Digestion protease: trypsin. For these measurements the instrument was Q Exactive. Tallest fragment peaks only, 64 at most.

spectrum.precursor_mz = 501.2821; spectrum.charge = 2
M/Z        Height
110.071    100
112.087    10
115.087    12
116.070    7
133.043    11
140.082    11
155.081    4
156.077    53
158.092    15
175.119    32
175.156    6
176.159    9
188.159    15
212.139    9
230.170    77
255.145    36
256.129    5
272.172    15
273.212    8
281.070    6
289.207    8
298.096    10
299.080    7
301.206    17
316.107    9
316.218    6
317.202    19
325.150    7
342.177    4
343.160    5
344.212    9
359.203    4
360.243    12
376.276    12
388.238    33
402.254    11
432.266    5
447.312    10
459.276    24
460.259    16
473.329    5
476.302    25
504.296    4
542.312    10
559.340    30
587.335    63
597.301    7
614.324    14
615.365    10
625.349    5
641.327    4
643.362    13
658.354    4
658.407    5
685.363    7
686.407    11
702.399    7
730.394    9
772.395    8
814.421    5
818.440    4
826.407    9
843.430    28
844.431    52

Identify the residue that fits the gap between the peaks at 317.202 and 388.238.
The residue matching the gap of 71.036 is alanine (A), residue mass 71.037.

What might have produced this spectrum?
  [TMT6plex]-SAPGTSPR: 0.99

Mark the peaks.
112.09 [R-NH3 immonium], 158.09 [y1-NH3], 175.12 [y1], 230.17 [tag ion], 255.15 [y2-NH3], 256.13 [internal PGT], 272.17 [y2], 289.21 [a1], 317.20 [b1], 342.18 [y3-NH3], 343.16 [internal PGTS], 359.20 [y3], 360.24 [a2], 388.24 [b2], 542.31 [b4], 597.30 [y6-NH3], 614.32 [y6], 615.37 [a5], 625.35 [b5-H2O], 643.36 [b5], 685.36 [y7], 702.40 [a6], 730.39 [b6]

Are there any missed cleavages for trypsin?
Zero.

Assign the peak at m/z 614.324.
The peak at m/z 614.324 is y6: the last 6 residues (PGTSPR), charge 1+.

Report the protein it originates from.
Protein ENL (MLLT1, Q03111), residues 310 to 317.